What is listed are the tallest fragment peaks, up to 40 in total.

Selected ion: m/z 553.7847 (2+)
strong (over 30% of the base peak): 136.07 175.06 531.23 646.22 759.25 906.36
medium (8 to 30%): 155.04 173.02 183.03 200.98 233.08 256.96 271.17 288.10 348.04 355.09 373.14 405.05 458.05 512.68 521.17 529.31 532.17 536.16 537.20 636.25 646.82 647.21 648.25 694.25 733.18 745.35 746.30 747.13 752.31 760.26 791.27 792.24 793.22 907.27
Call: EAFIDGWLR
Certainty: 99%
PTMs: none; Calculated monoisotopic mass: 1105.5556 Da; Precursor error: -0.7 ppm; Explained intensity: 56%; Backbone bonds with an ion: 6 of 8; Species: Trichodesmium erythraeum; Residues the ladder does not order: E1-A2, G6-W7
Assigned peaks:
ion	m/z
a2	173.02
y1	175.06
b2-H2O	183.03
b2	200.98
y2	288.10
b3	348.04
y4	531.23
y4 iso1	532.17
y5	646.22
y6	759.25
y6 iso1	760.26
a7	791.27
y7	906.36
y7 iso1	907.27

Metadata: Biological source: Trichodesmium erythraeum IMS101. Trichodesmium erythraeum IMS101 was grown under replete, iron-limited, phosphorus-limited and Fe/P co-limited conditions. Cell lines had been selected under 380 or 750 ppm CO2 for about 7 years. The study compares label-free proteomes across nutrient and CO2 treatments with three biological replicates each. Sample details: strain: IMS101. Enzyme: trypsin. These spectra were measured on Orbitrap Fusion. Fragments were measured at unit resolution, so match them within 0.5 m/z.